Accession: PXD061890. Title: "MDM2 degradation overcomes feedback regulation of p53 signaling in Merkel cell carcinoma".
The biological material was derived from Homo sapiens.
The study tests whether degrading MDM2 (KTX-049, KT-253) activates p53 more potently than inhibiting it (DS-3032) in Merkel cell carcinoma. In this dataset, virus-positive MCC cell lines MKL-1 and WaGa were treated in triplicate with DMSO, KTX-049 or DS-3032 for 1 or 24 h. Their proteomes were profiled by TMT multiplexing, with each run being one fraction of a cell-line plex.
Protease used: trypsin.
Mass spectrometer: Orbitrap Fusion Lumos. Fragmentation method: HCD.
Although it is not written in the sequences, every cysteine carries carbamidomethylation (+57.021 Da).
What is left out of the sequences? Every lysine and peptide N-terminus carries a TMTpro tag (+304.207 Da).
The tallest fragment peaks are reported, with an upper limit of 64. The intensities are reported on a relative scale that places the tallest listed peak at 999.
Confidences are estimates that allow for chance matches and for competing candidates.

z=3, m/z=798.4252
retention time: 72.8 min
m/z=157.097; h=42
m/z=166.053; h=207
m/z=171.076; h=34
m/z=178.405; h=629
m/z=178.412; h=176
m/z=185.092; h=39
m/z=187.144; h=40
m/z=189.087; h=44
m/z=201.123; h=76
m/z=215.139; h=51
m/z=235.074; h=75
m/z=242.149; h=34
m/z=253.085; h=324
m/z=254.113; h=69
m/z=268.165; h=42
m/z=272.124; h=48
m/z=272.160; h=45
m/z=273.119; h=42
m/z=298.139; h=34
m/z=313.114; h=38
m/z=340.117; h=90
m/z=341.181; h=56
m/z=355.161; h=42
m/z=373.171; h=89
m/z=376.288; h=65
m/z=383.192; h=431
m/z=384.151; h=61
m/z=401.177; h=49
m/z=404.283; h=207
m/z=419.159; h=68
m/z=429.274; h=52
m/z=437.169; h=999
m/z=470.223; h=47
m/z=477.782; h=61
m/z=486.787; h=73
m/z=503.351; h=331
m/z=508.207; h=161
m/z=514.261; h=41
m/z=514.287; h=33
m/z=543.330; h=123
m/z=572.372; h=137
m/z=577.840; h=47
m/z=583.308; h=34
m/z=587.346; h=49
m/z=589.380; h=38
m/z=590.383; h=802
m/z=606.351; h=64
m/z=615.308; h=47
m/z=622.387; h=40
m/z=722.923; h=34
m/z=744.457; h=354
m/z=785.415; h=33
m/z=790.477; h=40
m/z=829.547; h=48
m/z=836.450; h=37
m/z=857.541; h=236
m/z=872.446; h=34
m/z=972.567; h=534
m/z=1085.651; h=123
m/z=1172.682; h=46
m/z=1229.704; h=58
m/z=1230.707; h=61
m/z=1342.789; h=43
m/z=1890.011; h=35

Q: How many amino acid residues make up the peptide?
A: 21 residues in total.

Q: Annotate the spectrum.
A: 166.05 [y1]; 253.09 [y2]; 340.12 [y3]; 437.17 [y4]; 508.21 [y5]; 404.28 [b1]; 503.35 [b2]; 590.38 [b3]; 744.46 [b5]; 857.54 [b6]; 972.57 [b7]; 1085.65 [b8]; 1172.68 [b9]; 1229.70 [b10]; 1342.79 [b11]; 189.09 [y2-CH4SO]; 235.07 [y2-H2O]; 373.17 [y4-CH4SO]; 419.16 [y4-H2O]; 572.37 [b3-H2O]; 376.29 [a1]; 829.55 [a6]; 157.10 [internal SP-CO]; 185.09 [internal SP]; 187.14 [internal LT-CO]; 201.12 [internal LS]; 215.14 [internal LT]; 242.15 [internal LQ]; 254.11 [internal PSS-H2O]; 268.17 [internal PGI]; 272.12 [internal PSS]; 272.16 [internal GLT]; 273.12 [internal SNA]; 341.18 [internal VSPG]; 383.19 [internal PGID]; 401.18 [internal QSNA]; 583.31 [internal PGIDLS]; 1230.71 [b10 iso1]

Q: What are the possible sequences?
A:
1) VVSPGIDLSGLTLQSNAPSSM[Oxidation], secure, 99%

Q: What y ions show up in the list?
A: y1, y2, y3, y4 and y5.